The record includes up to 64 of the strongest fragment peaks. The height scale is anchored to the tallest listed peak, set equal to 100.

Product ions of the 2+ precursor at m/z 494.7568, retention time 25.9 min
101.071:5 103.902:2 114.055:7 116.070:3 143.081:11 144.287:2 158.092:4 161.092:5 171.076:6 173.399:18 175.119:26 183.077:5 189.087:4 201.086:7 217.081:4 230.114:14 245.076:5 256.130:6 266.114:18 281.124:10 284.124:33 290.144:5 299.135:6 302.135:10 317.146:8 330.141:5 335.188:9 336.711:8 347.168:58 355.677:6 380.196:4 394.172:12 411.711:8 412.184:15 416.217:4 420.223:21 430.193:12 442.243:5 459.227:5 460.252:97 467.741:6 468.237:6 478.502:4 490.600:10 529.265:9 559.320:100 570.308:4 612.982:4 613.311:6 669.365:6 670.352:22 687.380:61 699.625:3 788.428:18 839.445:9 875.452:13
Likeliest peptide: [Acetyl]-ASTQVIGDR, 99%
Theoretical neutral mass: 987.4985 Da
Mass error: +0.5 ppm
Share of listed intensity explained: 75%
Backbone bonds with an ion: 8 of 8
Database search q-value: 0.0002
Protein match: Uridylate kinase (pyrH, A0A0D8FYI8)
Residues: 2-10
Taxon: Ferrimicrobium acidiphilum
Precursor neutral mass: 987.499 Da
Stretches of unproven order: none
What each peak is: Q immonium 101.071, b1 114.055, y1-NH3 158.092, ST-CO internal 161.092, ST-H2O internal 171.076, y1 175.119, b2-H2O 183.077, ST internal 189.087, b2 201.086, TQ internal 230.114, b3-H2O 284.124, y2 290.144, STQ-H2O internal 299.135, b3 302.135, STQ internal 317.146, y3-NH3 330.141, y6-H2O 2+ 335.188, y3 347.168, b4-H2O 412.184, STQV internal 416.217, b4 430.193, y4-H2O 442.243, y4 460.252, b5 529.265, y5 559.320, y6-H2O 669.365, y6-NH3 670.352, y6 687.380, y7 788.428, y8 875.452

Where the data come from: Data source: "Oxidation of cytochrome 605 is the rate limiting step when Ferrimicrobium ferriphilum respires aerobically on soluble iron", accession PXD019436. The origin of the sample is Ferrimicrobium acidiphilum DSM 19497. Experimental condition: run type: fraction series; strain: DSM 19497; material: cells; fraction: basic reverse phase fraction 03. Digestion protease: trypsin. Instrument and fragmentation method: Orbitrap Fusion, HCD.